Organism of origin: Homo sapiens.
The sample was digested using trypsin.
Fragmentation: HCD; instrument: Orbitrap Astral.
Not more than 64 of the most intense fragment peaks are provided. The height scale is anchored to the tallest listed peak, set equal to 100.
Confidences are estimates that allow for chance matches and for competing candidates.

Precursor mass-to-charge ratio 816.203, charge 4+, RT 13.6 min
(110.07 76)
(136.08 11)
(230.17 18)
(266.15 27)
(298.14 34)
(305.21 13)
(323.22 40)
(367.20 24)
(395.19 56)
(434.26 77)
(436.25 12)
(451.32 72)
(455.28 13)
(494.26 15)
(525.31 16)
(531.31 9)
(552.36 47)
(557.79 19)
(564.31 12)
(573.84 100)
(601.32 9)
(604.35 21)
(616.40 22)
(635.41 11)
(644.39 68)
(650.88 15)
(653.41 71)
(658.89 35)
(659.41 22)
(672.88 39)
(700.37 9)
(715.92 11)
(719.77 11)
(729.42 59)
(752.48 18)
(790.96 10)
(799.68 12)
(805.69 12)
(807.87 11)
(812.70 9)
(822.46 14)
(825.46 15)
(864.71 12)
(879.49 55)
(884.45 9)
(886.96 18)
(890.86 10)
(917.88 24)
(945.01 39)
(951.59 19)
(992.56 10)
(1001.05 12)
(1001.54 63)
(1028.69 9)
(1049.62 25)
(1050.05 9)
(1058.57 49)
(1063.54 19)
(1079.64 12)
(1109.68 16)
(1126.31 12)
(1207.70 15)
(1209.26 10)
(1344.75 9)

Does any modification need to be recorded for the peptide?
Modified: yes (a TMTpro tag on the N-terminus and a TMTpro tag on K23).

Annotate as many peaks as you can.
451.32 [y1 +K[TMTpro]]; 552.36 [y2 +T]; 653.41 [y3 +T]; 752.48 [y4 +V]; 1049.62 [y7 +PAE]; 525.31 [y7++]; 573.84 [y8++ +P]; 434.26 [b1 +[TMTpro]-E]; 531.31 [b2 +P]; 644.39 [b3 +L]; 951.59 [b6 +PPI]; 1079.64 [b7 +Q]; 1207.70 [b8 +Q]; 1344.75 [b9 +H]; 672.88 [b9++]; 729.42 [b10++ +I]; 822.46 [b11++ +W]; 879.49 [b12++ +N]; 945.01 [b13++ +M]; 1001.54 [b14++ +L]; 1058.57 [b15++ +N]; 635.41 [y3-H2O]; 1050.05 [b15-NH3++]; 616.40 [a3]; 266.15 [PPA internal]; 298.14 [PAE internal]; 395.19 [PPAE internal]; 436.25 [PPIQ internal]; 494.26 [PPAEV internal]; 564.31 [PPIQQ internal]; 110.07 [imm H]; 305.21 [tag ion]

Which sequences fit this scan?
[TMTpro]-EPLPPIQQHIWNMLNPPAEVTTK[TMTpro]
Confidence: 0.99
Other candidates: none

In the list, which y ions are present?
y1, y2, y3, y4, y7 and y8.